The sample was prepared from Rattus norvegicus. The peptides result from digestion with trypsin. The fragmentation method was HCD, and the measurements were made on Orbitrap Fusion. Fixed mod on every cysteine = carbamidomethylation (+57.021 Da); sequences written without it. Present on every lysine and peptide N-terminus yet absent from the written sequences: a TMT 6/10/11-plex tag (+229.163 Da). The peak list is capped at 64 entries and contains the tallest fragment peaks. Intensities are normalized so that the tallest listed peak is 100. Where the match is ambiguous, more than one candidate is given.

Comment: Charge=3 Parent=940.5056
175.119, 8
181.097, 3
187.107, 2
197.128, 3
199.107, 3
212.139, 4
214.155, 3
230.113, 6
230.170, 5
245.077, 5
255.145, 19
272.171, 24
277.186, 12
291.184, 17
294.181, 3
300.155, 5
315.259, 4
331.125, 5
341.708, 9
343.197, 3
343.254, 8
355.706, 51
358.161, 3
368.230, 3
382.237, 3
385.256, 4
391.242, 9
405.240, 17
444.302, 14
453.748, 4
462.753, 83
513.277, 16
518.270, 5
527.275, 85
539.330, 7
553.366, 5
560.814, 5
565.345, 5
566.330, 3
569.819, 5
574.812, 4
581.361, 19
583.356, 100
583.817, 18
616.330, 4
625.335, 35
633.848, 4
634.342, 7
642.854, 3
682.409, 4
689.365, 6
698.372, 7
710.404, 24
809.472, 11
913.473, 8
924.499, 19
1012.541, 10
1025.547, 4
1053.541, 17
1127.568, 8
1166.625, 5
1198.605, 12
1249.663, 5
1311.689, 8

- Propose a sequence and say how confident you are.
  ITHEVDELTQIIADVSQDPTLPR (prob. 0.99)

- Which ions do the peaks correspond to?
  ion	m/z
y(1)	175.119
y(2)	272.171
y(3)	385.256
y(5)	583.356
y(8)	913.473
y(9)	1012.541
y(10)	1127.568
y(11)	1198.605
y(12)	1311.689
b(1)	343.254
b(2)	444.302
b(3)	581.361
b(3) 2+	291.184
b(4)	710.404
b(4) 2+	355.706
b(5)	809.472
b(5) 2+	405.240
b(6)	924.499
b(6) 2+	462.753
b(7)	1053.541
b(7) 2+	527.275
b(8)	1166.625
b(8) 2+	583.817
b(9) 2+	634.342
y(2)-NH3	255.145
y(3)-NH3	368.230
y(5)-H2O	565.345
y(5)-NH3	566.330
b(6)-H2O 2+	453.748
b(7)-H2O 2+	518.270
b(8)-H2O 2+	574.812
b(9)-H2O	1249.663
b(9)-H2O 2+	625.335
b(10)-H2O 2+	689.365
a(1)	315.259
a(3)	553.366
a(4)	682.409
a(7)	1025.547
int PT-H2O	181.097
int VS	187.107
int PT	199.107
int TQ	230.113
int DE	245.077
int IAD	300.155
int SQD	331.125
int LTQ	343.197
int DEL	358.161
tag ion	230.170

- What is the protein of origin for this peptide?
  RNA polymerase II subunit I (Polr2i, M0RCG9), residues 58 to 80 (other genes whose proteins hold it: 1).

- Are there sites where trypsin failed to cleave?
  No, none.